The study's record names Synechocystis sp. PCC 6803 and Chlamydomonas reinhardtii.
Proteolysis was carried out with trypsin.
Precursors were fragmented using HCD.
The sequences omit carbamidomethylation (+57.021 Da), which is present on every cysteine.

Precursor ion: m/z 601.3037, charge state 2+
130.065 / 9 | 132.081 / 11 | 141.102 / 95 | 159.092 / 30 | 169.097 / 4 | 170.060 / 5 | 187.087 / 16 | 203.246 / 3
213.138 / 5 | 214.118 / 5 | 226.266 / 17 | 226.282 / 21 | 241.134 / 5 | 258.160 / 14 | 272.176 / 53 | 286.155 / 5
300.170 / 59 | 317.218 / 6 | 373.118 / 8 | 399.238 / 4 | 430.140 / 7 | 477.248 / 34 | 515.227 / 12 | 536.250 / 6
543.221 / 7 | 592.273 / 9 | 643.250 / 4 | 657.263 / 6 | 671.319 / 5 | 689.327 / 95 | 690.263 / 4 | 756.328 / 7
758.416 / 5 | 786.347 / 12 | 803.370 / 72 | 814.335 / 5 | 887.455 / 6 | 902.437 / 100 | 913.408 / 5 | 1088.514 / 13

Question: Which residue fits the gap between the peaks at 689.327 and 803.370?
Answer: Difference 114.043, in line with asparagine (N) (residue mass 114.043).

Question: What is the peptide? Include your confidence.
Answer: IWVNPDCGLK - firm

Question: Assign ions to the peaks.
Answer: imm(W) at 159.092; internal-VN at 214.118; internal-WV-CO at 258.160; a2 at 272.176; internal-WV at 286.155; b2 at 300.170; y3 at 317.218; internal-PDC at 373.118; b3 at 399.238; internal-PDCG at 430.140; y4 at 477.248; y9-NH3++ at 536.250; internal-PDCGL at 543.221; y5 at 592.273; y6-H2O at 671.319; y6 at 689.327; y7-NH3 at 786.347; y7 at 803.370; y8 at 902.437; y9 at 1088.514

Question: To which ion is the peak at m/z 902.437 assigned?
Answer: The ion at m/z 902.437 is y8, corresponding to the last 8 residues (VNPDCGLK), charge 1+.

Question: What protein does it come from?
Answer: 5-methyltetrahydropteroyltriglutamate--homocysteine methyltransferase (Q39586, Chlamydomonas reinhardtii), residues 738 to 747; the same sequence is also encoded elsewhere (other genes: 1).

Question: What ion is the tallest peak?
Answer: Peak at m/z 902.437, assigned y8: the last 8 residues (VNPDCGLK), charge 1+.